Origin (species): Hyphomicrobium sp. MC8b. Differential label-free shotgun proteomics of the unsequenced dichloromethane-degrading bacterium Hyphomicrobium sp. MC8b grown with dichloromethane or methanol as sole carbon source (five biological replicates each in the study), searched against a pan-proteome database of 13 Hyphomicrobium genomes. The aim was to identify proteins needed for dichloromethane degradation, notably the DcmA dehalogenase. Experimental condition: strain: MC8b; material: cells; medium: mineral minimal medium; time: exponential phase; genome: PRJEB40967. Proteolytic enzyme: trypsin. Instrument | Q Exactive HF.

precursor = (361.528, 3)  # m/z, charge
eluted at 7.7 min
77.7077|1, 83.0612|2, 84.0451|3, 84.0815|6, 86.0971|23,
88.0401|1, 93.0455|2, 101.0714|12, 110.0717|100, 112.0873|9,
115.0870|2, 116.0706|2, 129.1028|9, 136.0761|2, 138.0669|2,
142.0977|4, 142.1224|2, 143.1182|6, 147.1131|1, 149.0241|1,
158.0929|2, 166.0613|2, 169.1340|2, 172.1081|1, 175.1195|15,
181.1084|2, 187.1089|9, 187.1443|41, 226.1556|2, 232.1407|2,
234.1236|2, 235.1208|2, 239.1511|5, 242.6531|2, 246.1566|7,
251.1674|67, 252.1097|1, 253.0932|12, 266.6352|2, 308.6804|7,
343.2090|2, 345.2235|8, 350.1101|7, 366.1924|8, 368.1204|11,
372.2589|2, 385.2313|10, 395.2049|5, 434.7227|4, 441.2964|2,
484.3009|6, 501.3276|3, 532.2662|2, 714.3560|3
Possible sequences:
1) TLHDDVRAR: near certain, 99%
Modified residues: none; Intensity explained: 74%; Bond coverage: 6 of 8; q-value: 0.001; Protein match: Uncharacterized protein (SAMN04488557_0741, A0A1I7MY55); Location: 11-19
Annotation: y1 (175.1195), y2 (246.1566), y4 (501.3276), y4²⁺ (251.1674), y5²⁺ (308.6804), y6²⁺ (366.1924), y7²⁺ (434.7227), y1-NH3 (158.0929), y3-NH3 (385.2313), y4-NH3 (484.3009), y4-NH3²⁺ (242.6531), y6-NH3 (714.3560), a2 (187.1443), internal-HD (253.0932), internal-HDD (368.1204), Imm-L/I (86.0971), Imm-D (88.0401), Imm-H (110.0717), Imm-R-NH3 (112.0873)